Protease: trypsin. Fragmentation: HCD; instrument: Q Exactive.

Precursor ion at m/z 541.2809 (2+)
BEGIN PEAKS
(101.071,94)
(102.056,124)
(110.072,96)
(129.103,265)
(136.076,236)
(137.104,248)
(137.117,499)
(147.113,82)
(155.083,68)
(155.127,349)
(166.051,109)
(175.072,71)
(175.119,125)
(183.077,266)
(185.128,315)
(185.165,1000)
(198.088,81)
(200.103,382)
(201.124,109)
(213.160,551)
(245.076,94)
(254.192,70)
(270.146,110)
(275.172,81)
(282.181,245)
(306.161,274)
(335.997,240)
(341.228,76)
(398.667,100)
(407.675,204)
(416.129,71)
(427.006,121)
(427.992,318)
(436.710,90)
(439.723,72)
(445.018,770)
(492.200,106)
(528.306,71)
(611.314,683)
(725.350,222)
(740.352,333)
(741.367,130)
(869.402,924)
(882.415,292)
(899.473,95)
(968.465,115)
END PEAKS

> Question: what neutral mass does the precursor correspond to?
1080.547 Da, found by subtracting 1.00728 from the m/z and multiplying the difference by 2.

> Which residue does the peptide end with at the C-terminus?
The residue is arginine (R).

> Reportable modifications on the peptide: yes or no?
Yes, as follows: a heavy SILAC label on R9.

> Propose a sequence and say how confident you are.
* IVEEPQSNR[Label:13C(6)15N(4)] (very high)

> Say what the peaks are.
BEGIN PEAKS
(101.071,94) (imm Q)
(102.056,124) (imm E)
(110.072,96) (?)
(129.103,265) (?)
(136.076,236) (?)
(137.104,248) (?)
(137.117,499) (?)
(147.113,82) (?)
(155.083,68) (?)
(155.127,349) (?)
(166.051,109) (?)
(175.072,71) (?)
(175.119,125) (?)
(183.077,266) (?)
(185.128,315) (y(1))
(185.165,1000) (a(2))
(198.088,81) (?)
(200.103,382) (?)
(201.124,109) (?)
(213.160,551) (b(2))
(245.076,94) (?)
(254.192,70) (?)
(270.146,110) (?)
(275.172,81) (?)
(282.181,245) (?)
(306.161,274) (y(5)++)
(335.997,240) (?)
(341.228,76) (?)
(398.667,100) (?)
(407.675,204) (?)
(416.129,71) (?)
(427.006,121) (?)
(427.992,318) (?)
(436.710,90) (?)
(439.723,72) (?)
(445.018,770) (?)
(492.200,106) (?)
(528.306,71) (?)
(611.314,683) (y(5))
(725.350,222) (?)
(740.352,333) (y(6))
(741.367,130) (?)
(869.402,924) (y(7))
(882.415,292) (?)
(899.473,95) (?)
(968.465,115) (y(8))
END PEAKS

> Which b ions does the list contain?
b2.

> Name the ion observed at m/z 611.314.
For m/z 611.314, the assignment is y(5): the last 5 residues (PQSNR), charge 1+.

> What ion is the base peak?
Ion: a(2). m/z: 185.165. Corresponds to the first 2 residues (IV), charge 1+, minus CO.